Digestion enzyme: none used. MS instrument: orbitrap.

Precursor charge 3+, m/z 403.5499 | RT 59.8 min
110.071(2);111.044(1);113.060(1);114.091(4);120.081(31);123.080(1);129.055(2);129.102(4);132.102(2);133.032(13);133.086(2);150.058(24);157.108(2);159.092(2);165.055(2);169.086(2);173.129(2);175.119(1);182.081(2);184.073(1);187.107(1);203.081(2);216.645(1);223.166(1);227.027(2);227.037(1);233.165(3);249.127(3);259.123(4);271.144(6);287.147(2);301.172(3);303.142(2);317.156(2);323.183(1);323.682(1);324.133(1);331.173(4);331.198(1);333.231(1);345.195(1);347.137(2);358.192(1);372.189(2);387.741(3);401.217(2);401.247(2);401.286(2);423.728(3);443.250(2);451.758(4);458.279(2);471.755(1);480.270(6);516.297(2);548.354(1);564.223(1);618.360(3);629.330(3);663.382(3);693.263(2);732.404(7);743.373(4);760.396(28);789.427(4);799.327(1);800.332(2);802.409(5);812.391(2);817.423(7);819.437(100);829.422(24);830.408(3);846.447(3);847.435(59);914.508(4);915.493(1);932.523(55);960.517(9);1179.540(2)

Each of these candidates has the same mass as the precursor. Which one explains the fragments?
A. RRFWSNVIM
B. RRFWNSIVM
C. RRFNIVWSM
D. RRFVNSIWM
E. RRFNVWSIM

RRFWNSIVM (B).

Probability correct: 0.99
Fragment ions: imm. F at 120.081, y1+ at 150.058, b2++ at 157.108, imm. W at 159.092, y2+ at 249.127, b4++ at 323.682, b5-NH3++ at 372.189, b3-NH3+ at 443.250, b7-H2O++ at 471.755, b4-NH3+ at 629.330, a5+ at 732.404, b5-NH3+ at 743.373, b5+ at 760.396, a6+ at 819.437, b6-H2O+ at 829.422, b6-NH3+ at 830.408, b6+ at 847.435, a7+ at 932.523, b7+ at 960.517